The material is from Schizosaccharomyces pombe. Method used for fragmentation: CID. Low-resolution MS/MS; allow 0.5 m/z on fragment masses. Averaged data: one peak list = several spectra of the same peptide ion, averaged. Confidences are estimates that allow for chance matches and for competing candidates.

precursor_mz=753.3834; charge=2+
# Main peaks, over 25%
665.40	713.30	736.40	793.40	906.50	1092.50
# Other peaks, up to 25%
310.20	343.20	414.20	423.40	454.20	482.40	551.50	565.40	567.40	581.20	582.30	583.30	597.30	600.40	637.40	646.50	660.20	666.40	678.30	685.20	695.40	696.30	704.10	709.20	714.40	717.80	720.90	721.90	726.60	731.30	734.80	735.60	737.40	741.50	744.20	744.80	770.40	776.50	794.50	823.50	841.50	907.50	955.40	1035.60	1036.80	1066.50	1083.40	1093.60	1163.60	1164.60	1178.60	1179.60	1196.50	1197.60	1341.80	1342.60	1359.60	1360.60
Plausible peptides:
#1 VDQAGELGANQIYK	near certain, 99%
Modified residues: none
Calculated mass: 1504.7522 Da
Bonds covered: 12 of 13
Ions assigned: y7 793.40, y8 906.50, b7 713.30, y10 1092.50, y6 736.40, y5 665.40, precursor-H2O²⁺ 744.20, y7 13C 794.50, b12 1196.50, y11 1163.60, b13 1359.60, y12-H2O²⁺ 637.40, y12²⁺ 646.50, b6 600.40, y2 310.20, y9 1035.60, b9 841.50, y8 13C 907.50, y4 551.50, y10 13C 1093.60, b12-NH3 1179.60, b13 13C 1360.60, y3 423.40, y6 13C 737.40, b7 13C 714.40, b11 1083.40, b13-NH3 1342.60, b12-H2O 1178.60, b10 955.40, b4 414.20, b12 13C 1197.60, b9-H2O 823.50, b8 770.40, y5 13C 666.40, y11 13C 1164.60, b5-NH3 454.20, b3 343.20, b11-NH3 1066.50